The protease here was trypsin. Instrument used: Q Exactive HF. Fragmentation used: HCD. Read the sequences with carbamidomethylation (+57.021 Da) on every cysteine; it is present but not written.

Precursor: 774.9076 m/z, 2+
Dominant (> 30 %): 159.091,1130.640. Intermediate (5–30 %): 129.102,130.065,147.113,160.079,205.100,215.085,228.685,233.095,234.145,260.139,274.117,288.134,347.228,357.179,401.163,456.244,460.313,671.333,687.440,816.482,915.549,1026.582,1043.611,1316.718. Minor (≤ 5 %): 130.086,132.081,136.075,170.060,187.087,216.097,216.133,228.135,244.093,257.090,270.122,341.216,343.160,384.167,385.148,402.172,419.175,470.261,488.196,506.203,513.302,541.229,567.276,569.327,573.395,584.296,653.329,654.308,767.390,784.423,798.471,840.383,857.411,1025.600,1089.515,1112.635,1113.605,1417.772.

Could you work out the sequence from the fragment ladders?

For precursor m/z 774.9076 and charge 2+: neutral mass 1547.801 Da.

The y ladder begins at 19.018 (water plus a proton) and is read from the C-terminus:
y1 147.113: +128.095 = K
y2 234.145: +87.032 = S
y3 347.228: +113.083 = L/I
y4 460.313: +113.085 = L/I
y5 573.395: +113.082 = L/I
y6 687.440: +114.045 = N
y7 816.482: +129.042 = E
y8 915.549: +99.067 = V
y9 1043.611: +128.062 = Q
y10 1130.640: +87.029 = S
y11 1316.718: +186.078 = W
y12 1417.772: +101.054 = T
Between the last y ion and the whole peptide (MH+): 131.04 = M

Starting from a proton (1.007), the b series reads from the N-terminus:
b2 233.095: +232.088 = a gap, perhaps M + T
b3 419.175: +186.080 = W
b4 506.203: +87.028 = S

The match is MTWSQVENLILSK (calculated mass 1547.802 Da). Telling L from I takes more than these masses.

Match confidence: 99%
Peaks accounted for: 129.102 = y1-H2O+; 130.086 = y1-NH3+; 147.113 = y1+; 159.091 = imm. W; 205.100 = a2+; 215.085 = b2-H2O+; 216.097 = int. SQ; 216.133 = y2-H2O+; 228.135 = int. QV; 233.095 = b2+; 234.145 = y2+; 244.093 = int. EN; 260.139 = int. TW-CO; 270.122 = int. TW-H2O; 274.117 = int. WS; 288.134 = int. TW; 341.216 = int. NLI; 343.160 = int. VEN; 347.228 = y3+; 357.179 = int. QVE; 401.163 = b3-H2O+; 419.175 = b3+; 456.244 = int. VENL; 460.313 = y4+; 470.261 = int. ENLI; 488.196 = b4-H2O+; 506.203 = b4+; 513.302 = y9-H2O++; 573.395 = y5+; 687.440 = y6+; 798.471 = y7-H2O+; 816.482 = y7+; 915.549 = y8+; 1025.600 = y9-H2O+; 1026.582 = y9-NH3+; 1043.611 = y9+; 1112.635 = y10-H2O+; 1113.605 = y10-NH3+; 1130.640 = y10+; 1316.718 = y11+; 1417.772 = y12+